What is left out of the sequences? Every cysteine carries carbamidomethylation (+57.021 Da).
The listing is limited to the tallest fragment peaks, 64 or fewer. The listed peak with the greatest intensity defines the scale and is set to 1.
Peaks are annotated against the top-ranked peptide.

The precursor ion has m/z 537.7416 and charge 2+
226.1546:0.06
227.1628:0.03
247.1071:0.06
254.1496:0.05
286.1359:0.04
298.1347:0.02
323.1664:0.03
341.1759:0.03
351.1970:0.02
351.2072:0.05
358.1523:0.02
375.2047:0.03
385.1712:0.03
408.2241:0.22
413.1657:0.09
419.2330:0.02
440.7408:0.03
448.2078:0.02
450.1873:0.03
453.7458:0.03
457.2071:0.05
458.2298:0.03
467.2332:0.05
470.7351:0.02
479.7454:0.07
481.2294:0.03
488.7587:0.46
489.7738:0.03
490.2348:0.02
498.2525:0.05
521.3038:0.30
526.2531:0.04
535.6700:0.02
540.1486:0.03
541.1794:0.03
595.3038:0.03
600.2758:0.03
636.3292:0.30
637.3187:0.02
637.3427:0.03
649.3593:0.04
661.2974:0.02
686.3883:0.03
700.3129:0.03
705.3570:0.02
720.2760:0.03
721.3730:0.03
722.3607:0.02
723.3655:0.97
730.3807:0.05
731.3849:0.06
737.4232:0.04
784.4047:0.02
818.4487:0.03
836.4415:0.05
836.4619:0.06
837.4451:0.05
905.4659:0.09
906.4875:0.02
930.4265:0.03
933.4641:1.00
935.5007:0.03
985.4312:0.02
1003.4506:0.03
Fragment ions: 351.2072 y3, 408.2241 y4, 521.3038 y5, 636.3292 y6, 723.3655 y7, 836.4415 y8, 1003.4506 y9, 705.3570 y7-H2O, 818.4487 y8-H2O, 905.4659 y9-H3PO4, 985.4312 y9-H2O, 254.1496 b3-H3PO4, 341.1759 b4-H3PO4, 488.7587 precursor-H3PO4++, 375.2047 int IGFG
Likeliest peptide: AS[Phospho]LSDIGFGK
Confidence: firm
Modifications: phosphorylation on S2; Calculated monoisotopic mass: 1073.4794 Da; Error: -10.0 ppm; Share of listed intensity explained: 50%; Backbone bonds with an ion: 7 of 9; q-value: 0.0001; Source protein: Cyclin-dependent kinase 18 (CDK18, Q07002)

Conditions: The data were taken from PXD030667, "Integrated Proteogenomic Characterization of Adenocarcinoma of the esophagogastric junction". organism=Homo sapiens. Digestion protease: trypsin. Acquired on autoflex.